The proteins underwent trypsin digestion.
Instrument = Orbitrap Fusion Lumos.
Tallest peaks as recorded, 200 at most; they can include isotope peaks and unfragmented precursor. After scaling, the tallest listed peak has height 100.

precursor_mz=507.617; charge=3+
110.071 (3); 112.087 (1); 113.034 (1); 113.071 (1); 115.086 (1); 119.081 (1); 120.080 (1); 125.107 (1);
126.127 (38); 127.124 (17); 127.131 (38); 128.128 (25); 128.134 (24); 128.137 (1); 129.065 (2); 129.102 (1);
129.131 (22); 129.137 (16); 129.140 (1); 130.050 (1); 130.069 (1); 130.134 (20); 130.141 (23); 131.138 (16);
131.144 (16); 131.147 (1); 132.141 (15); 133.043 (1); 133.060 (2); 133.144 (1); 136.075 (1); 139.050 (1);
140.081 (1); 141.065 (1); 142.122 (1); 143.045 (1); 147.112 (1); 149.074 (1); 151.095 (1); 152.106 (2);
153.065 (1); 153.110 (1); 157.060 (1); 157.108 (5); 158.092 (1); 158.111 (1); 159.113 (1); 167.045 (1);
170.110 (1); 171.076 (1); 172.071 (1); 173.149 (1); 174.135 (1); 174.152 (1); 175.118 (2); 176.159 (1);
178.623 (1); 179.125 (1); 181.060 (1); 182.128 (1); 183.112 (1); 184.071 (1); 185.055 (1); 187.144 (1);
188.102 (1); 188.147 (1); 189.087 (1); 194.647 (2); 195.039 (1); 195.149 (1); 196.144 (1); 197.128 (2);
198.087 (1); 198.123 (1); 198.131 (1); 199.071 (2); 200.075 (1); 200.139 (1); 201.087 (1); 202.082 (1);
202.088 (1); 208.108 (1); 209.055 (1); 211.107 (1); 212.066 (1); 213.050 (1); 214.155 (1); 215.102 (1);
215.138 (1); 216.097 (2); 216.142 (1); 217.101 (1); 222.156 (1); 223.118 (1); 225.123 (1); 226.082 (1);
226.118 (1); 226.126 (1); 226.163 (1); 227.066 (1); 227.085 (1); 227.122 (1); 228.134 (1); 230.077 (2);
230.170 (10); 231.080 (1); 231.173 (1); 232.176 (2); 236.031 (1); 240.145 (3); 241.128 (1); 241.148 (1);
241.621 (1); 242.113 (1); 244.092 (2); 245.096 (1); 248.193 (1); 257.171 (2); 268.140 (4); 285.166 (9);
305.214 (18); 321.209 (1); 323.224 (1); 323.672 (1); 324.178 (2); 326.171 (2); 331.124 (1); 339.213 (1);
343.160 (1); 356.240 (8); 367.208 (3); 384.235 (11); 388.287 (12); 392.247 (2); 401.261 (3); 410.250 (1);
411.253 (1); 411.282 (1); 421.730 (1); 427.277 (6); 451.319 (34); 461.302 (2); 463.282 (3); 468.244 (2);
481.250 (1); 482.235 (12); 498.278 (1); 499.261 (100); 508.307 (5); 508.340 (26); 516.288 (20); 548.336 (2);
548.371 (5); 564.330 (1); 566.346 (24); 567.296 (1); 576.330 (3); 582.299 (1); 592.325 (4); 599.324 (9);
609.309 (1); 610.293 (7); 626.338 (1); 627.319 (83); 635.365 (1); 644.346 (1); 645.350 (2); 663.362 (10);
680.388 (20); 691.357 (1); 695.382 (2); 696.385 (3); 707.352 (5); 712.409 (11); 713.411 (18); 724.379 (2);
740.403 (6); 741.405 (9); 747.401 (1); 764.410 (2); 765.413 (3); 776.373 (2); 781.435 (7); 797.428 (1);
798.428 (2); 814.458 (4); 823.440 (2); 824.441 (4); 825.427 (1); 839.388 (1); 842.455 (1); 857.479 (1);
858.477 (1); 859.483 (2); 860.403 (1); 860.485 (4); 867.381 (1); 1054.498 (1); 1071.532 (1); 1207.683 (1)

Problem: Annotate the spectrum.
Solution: 451.319 -> y(1) +K(+304.21); 226.163 -> y(1)^2+; 566.346 -> y(2) +D; 680.388 -> y(3) +N; 781.435 -> y(4) +T; 285.166 -> b(2) +RQ; 384.235 -> b(3) +V; 499.261 -> b(4) +D; 627.319 -> b(5) +Q; 740.403 -> b(6) +L; 548.336 -> y(2)-H2O; 663.362 -> y(3)-NH3; 764.410 -> y(4)-NH3; 268.140 -> b(2)-NH3; 367.208 -> b(3)-NH3; 481.250 -> b(4)-H2O; 482.235 -> b(4)-NH3; 241.128 -> b(4)-H2O^2+; 241.621 -> b(4)-NH3^2+; 609.309 -> b(5)-H2O; 610.293 -> b(5)-NH3; 823.440 -> b(7)-H2O; 257.171 -> a(2); 356.240 -> a(3); 599.324 -> a(5); 712.409 -> a(6); 187.144 -> int LT-CO; 188.102 -> int TN-CO; 197.128 -> int LT-H2O; 198.087 -> int TN-H2O; 200.139 -> int QV-CO; 202.082 -> int ND-CO; 215.102 -> int VD; 215.138 -> int LT; 216.097 -> int TN; 228.134 -> int QV; 230.077 -> int ND; 244.092 -> int DQ; 331.124 -> int TND; 343.160 -> int QVD; 112.087 -> imm R-NH3; 305.214 -> whole tag; 126.127 -> reporter; 127.124 -> reporter; 127.131 -> reporter; 128.128 -> reporter; 128.134 -> reporter; 128.137 -> reporter; 129.131 -> reporter; 129.137 -> reporter; 129.140 -> reporter; 130.134 -> reporter; 130.141 -> reporter; 131.138 -> reporter; 131.144 -> reporter; 131.147 -> reporter; 132.141 -> reporter; 133.144 -> reporter; 198.131 -> int LT-H2O isotope; 216.142 -> int LT isotope; 217.101 -> int TN isotope; 231.080 -> int ND isotope; 245.096 -> int DQ isotope

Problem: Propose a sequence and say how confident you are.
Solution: RQVDQLTNDK(+304.21)
Confidence: secure

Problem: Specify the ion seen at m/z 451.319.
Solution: The signal at m/z 451.319 corresponds to y(1), namely the last residue (K), charge 1+.